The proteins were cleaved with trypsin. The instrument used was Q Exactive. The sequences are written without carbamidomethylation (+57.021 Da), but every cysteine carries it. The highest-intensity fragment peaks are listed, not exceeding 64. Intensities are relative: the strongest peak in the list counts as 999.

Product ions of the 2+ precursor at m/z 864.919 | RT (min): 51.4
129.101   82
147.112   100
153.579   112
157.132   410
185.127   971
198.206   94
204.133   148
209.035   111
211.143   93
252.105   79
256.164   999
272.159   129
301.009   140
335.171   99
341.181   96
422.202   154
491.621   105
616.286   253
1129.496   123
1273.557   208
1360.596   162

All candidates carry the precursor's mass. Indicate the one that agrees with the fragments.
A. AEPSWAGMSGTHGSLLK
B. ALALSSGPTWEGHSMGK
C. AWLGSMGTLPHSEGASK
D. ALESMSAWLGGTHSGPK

The peptide is ALALSSGPTWEGHSMGK (B). Matched b and y ion counts: 1 for A, 10 for B, 1 for C and 2 for D.

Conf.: 0.99
Peak identities: 129.101 y(1)-H2O | 147.112 y(1) | 157.132 a(2) | 185.127 b(2) | 204.133 y(2) | 256.164 b(3) | 272.159 internal-ALS | 335.171 y(3) | 422.202 y(4) | 616.286 y(6) | 1129.496 y(10) | 1273.557 y(12) | 1360.596 y(13)